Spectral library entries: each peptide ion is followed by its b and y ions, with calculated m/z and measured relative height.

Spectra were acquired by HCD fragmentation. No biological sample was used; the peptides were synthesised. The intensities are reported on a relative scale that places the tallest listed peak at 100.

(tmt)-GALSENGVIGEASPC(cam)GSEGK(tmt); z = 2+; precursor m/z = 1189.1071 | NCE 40
287.192; 28 = b1
358.229; 69 = b2
376.276; 51 = y1
433.297; 67 = y2
471.313; 56 = b3
558.345; 42 = b4
562.340; 20 = y3
649.372; 20 = y4
687.387; 42 = b5
706.393; 35 = y5
801.430; 47 = b6
858.452; 94 = b7
866.424; 13 = y6
957.520; 66 = b8
963.477; 100 = y7
1050.509; 40 = y8
1070.604; 31 = b9
1121.546; 26 = y9
1127.626; 15 = b10
1250.588; 8 = y10
1256.668; 26 = b11
1307.610; 40 = y11
1327.706; 11 = b12
1414.738; 7 = b13
1420.694; 19 = y12

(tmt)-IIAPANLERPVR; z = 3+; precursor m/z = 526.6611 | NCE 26
175.119; 60 = y1
186.124; 2 = y3++
264.174; 58 = y4++
328.696; 3 = y5++
343.254; 29 = b1
371.240; 24 = y3
385.238; 6 = y6++
442.259; 3 = y7++
456.338; 17 = b2
561.823; 18 = y10++
604.372; 24 = b9++
618.365; 78 = y11++
656.384; 3 = y5
695.465; 25 = b5
702.432; 100 = b11++
809.508; 27 = b6
922.592; 3 = b7
1051.635; 19 = b8

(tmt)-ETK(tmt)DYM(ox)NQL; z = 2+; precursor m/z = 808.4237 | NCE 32
260.160; 4 = y2
359.213; 17 = b1
374.203; 6 = y3
460.260; 4 = b2
466.776; 100 = b4++
521.239; 2 = y4
548.308; 17 = b5++
621.826; 13 = b6++
678.847; 25 = b7++
684.302; 3 = y5
742.876; 50 = b8++
817.518; 4 = b3
932.545; 18 = b4
1095.609; 5 = b5
1156.587; 1 = y7
1242.644; 3 = b6
1257.635; 3 = y8
1356.687; 2 = b7

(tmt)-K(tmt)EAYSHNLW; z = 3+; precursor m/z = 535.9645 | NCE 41
205.097; 7 = y1
294.218; 1 = b1++
318.181; 2 = y2
358.739; 11 = b2++
394.258; 22 = b3++
475.789; 48 = b4++
519.305; 100 = b5++
587.428; 2 = b1
587.835; 12 = b6++
644.856; 6 = b7++
716.471; 4 = b2
787.508; 8 = b3
950.571; 9 = b4
1037.603; 10 = b5

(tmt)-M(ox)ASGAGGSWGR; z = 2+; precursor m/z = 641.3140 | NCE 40
175.119; 75 = y1
232.140; 13 = y2
377.206; 17 = b1
418.220; 20 = y3
505.252; 8 = y4
562.273; 7 = y5
592.296; 8 = b4
619.295; 21 = y6
663.333; 7 = b5
690.332; 13 = y7
747.353; 56 = y8
777.376; 8 = b7
834.385; 48 = y9
864.408; 14 = b8
905.422; 100 = y10

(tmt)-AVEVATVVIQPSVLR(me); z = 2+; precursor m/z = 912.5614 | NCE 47
189.135; 47 = y1
301.207; 100 = b1
302.219; 8 = y2
400.276; 49 = b2
401.287; 5 = y3
488.319; 1 = y4
529.318; 82 = b3
585.372; 8 = y5
628.387; 30 = b4
699.424; 29 = b5
713.430; 2 = y6
800.472; 25 = b6
826.515; 2 = y7
899.540; 8 = b7
925.583; 2 = y8
998.608; 6 = b8
1024.651; 2 = y9
1125.699; 1 = y10
1196.736; 2 = y11
1295.805; 1 = y12
1424.847; 1 = y13